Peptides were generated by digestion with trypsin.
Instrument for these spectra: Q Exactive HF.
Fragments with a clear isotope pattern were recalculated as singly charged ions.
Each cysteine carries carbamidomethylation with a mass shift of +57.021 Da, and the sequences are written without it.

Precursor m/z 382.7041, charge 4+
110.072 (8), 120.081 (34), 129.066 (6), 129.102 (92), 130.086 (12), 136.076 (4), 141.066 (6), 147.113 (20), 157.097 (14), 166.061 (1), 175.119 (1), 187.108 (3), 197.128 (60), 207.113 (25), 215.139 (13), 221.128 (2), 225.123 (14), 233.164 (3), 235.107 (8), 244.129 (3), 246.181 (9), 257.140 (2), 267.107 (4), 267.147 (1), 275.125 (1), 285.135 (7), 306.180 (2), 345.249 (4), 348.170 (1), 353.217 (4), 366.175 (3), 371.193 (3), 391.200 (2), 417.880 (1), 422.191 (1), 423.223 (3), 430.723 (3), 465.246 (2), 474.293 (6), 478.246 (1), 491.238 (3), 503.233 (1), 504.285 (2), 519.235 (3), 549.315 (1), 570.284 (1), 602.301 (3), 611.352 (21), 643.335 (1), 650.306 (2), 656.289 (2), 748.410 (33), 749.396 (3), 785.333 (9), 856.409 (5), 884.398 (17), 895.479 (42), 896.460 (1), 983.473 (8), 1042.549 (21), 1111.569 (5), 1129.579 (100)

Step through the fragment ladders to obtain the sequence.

The precursor, m/z 382.7041 with charge state 4+, has neutral mass 1526.787 Da.

y ions, from the C-terminus, starting at water plus a proton (19.018):
y1 147.113: +128.095 = K
y2 246.181: +99.068 = V
y3 345.249: +99.068 = V
y4 474.293: +129.044 = E
y5 611.352: +137.059 = H
y6 748.410: +137.058 = H
y7 895.479: +147.069 = F
y8 1042.549: +147.070 = F
y9 1129.579: +87.030 = S
Final y -> MH+: 398.22 = a stretch that the mass alone does not identify

What the steps support is <gap 398.22>SFFHHEVVK; they leave the rest open.

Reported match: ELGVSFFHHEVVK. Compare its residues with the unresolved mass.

398.22: ELGV, 398.217 by calculation
The whole peptide comes to 1526.788 Da, against 1526.787 measured.

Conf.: 0.99
Assignments:
immonium H	110.072
immonium F	120.081
y1-H2O	129.102
y1-NH3	130.086
y1	147.113
int. GV	157.097
int. VS	187.108
int. SF-CO	207.113
a2	215.139
b2-H2O	225.123
int. SF	235.107
int. GVS	244.129
y2	246.181
int. FH-CO	257.140
int. HE	267.107
int. HH	275.125
int. FH	285.135
y5++	306.180
y3	345.249
int. HEV-H2O	348.170
int. HEV	366.175
int. GVSF	391.200
int. FHH	422.191
int. HEVV	465.246
y4	474.293
int. HHEV	503.233
int. SFFH	519.235
y5	611.352
y11++	643.335
y6	748.410
y7	895.479
y8	1042.549
y9-H2O	1111.569
y9	1129.579